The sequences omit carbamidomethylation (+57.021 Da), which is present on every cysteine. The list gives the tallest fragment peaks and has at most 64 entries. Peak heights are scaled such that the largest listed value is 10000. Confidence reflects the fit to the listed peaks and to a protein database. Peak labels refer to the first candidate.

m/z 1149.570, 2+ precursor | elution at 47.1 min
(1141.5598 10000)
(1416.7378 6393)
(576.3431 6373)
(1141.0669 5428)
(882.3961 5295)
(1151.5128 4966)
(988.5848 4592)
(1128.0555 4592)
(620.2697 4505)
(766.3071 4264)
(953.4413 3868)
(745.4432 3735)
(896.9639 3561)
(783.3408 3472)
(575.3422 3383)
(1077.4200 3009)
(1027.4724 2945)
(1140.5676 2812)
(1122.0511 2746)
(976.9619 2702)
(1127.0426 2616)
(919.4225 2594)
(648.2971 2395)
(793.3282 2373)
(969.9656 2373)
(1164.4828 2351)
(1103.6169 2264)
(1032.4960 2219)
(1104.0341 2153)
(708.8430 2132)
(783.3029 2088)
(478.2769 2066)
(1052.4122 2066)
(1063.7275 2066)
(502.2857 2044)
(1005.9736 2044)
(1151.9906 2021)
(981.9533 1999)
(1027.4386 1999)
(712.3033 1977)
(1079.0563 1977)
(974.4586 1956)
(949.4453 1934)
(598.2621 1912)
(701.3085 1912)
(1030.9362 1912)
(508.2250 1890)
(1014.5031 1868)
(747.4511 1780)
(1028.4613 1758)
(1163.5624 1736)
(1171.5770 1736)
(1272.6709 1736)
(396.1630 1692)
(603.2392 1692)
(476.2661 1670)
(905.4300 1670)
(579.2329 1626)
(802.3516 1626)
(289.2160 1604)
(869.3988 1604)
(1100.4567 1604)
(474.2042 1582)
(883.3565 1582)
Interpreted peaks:
y(4)	476.2661
y(5) +V	575.3422
y(7) +GL	745.4432
y(15)	1416.7378
y(18)^2 +NYV	896.9639
b(6)	620.2697
b(7) +Y	783.3408
b(8) +V	882.3961
b(9) +A	953.4413
y(19)-NH3^2	969.9656
b(6)-NH3	603.2392
b(7)-NH3	766.3071
b(12)-H2O	1164.4828
prec-H2O^2	1140.5676
prec-NH3^2	1141.0669
prec-NH3^2 iso1	1141.5598
Peptide matches:
- AAEAYNYVAGGDGEGKGLVETVK, high
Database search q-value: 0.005
Neutral mass: 2297.125 Da
Order taken from the database: A1-Y5, G10-K16, G17-L18, E20-K23

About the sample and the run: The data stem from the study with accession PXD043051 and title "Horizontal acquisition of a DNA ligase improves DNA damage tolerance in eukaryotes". Species of origin: Adineta vaga. Experimental condition: material: whole animal soluble protein extract. Enzymatic digestion was performed using trypsin. Mass spectrometer used: timsTOF Pro.